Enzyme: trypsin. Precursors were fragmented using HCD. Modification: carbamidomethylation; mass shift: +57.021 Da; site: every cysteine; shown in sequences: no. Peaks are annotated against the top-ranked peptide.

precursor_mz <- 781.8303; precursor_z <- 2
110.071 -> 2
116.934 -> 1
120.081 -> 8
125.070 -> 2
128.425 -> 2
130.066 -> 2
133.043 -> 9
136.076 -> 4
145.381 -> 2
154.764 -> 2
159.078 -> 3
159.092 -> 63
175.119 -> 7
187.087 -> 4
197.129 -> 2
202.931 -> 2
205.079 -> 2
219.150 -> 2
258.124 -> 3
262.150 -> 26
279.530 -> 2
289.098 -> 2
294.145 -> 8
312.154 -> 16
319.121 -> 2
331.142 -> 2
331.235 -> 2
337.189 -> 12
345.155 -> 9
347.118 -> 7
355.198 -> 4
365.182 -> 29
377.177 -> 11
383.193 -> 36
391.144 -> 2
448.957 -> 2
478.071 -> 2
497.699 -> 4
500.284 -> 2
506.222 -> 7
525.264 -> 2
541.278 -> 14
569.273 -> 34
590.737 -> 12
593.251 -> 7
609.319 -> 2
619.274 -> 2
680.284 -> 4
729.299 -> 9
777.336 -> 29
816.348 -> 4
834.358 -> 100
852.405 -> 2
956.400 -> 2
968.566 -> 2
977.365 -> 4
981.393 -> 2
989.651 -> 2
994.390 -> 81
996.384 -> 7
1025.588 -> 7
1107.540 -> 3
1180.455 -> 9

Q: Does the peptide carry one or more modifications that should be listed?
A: Yes, it has cyclisation to pyroglutamate on the N-terminus.

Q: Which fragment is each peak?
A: y1 +R at 175.119 | y2 +S at 262.150 | y3 +D at 377.177 | y4 +E at 506.222 | y5 +S at 593.251 | y6 +S at 680.284 | y7 +P at 777.336 | y8 +G at 834.358 | y9 +C at 994.390 | y9^2 at 497.699 | y10 +W at 1180.455 | y10^2 at 590.737 | b3 +[Gln->pyro-Glu]-QLS at 312.154 | b4 +A at 383.193 | b5 +W at 569.273 | b6 +C at 729.299 | y8-H2O at 816.348 | y9-NH3 at 977.365 | b3-H2O at 294.145 | b4-H2O at 365.182 | a2 at 197.129 | a4 at 355.198 | a5 at 541.278 | int SA at 159.078 | int AW at 258.124 | int WC-CO at 319.121 | int SAW at 345.155 | int WC at 347.118 | immonium C(cam) at 133.043 | immonium W at 159.092

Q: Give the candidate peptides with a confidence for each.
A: [Gln->pyro-Glu]-QLSAWCGPSSEDSR - near certain

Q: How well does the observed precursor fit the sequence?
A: The m/z should be 781.8306 in theory, so the error is -0.4 ppm.

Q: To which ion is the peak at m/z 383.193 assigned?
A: The annotation at m/z 383.193 is b4, which stands for the first 4 residues (QLSA), charge 1+.